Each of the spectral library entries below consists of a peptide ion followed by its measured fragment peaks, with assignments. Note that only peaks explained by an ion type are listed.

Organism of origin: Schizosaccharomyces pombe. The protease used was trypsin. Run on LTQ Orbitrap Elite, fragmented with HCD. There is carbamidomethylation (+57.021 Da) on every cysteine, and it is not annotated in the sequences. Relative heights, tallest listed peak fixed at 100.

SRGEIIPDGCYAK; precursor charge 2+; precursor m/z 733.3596
129.102|18 (y1-H2O)
130.086|11 (y1-NH3)
136.076|24 (immonium Y)
147.112|48 (y1)
218.151|38 (y2)
381.212|24 (y3)
598.262|60 (y5)
628.372|19 (a6)
656.375|100 (b6)
660.300|23 (b12^2+)
724.359|18 (prec-H2O^2+)
724.851|23 (prec-NH3^2+)
810.339|99 (y7)
868.451|78 (b8)
923.424|22 (y8)
1085.494|20 (b10)
1248.558|23 (b11)
1319.577|21 (b12)
1320.571|24 (b12 13C)
Conf.: 99%

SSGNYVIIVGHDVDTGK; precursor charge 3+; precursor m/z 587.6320
136.075|11 (immonium Y)
147.076|66 (a2)
147.113|7 (y1)
157.061|11 (b2-H2O)
175.071|64 (b2)
213.159|9 (int. VI)
214.082|18 (b3-H2O)
305.181|22 (y3)
335.135|14 (int. GNY)
346.136|12 (b4)
414.695|8 (y8^2+)
434.203|14 (int. GNYV)
464.229|15 (y9^2+)
481.204|6 (a5)
492.175|8 (b5-NH3)
509.200|11 (b5)
519.278|7 (y5)
520.772|27 (y10^2+)
577.314|62 (y11^2+)
581.629|17 (prec-H2O^3+)
581.961|25 (prec-NH3^3+)
626.848|65 (y12^2+)
634.308|10 (y6)
708.380|44 (y13^2+)
765.400|19 (y14^2+)
771.365|12 (y7)
785.401|14 (y15-NH3^2+)
793.911|100 (y15^2+)
828.383|47 (y8)
837.424|18 (y16^2+)
927.454|38 (y9)
1040.538|30 (y10)
1153.625|25 (y11)
Conf.: 99%

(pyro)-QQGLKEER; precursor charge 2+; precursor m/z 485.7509
175.119|39 (y1)
240.099|24 (b2)
297.119|59 (b3)
304.162|83 (y2)
366.206|50 (y6^2+)
433.204|84 (y3)
476.749|44 (prec-H2O^2+)
477.242|48 (prec-NH3^2+)
561.298|100 (y4)
667.342|49 (b6)
731.401|39 (y6)
Conf.: 99%

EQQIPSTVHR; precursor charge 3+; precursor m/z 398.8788
157.097|4 (int. PS-CO)
175.118|4 (y1)
185.092|4 (int. PS)
214.155|16 (int. QI-CO)
240.098|21 (b2-H2O)
242.149|5 (int. QI)
247.645|3 (y4-H2O^2+)
257.126|3 (int. QQ)
258.108|5 (b2)
300.167|4 (y5^2+)
312.177|8 (y2)
339.687|7 (y6-H2O^2+)
348.692|100 (y6^2+)
368.156|29 (b3-H2O)
386.165|3 (b3)
405.234|9 (y7^2+)
411.245|6 (y3)
460.257|3 (y8-H2O^2+)
460.751|8 (y8-NH3^2+)
481.240|3 (b4-H2O)
499.249|4 (b4)
512.293|13 (y4)
599.326|22 (y5)
696.377|35 (y6)
Conf.: 99%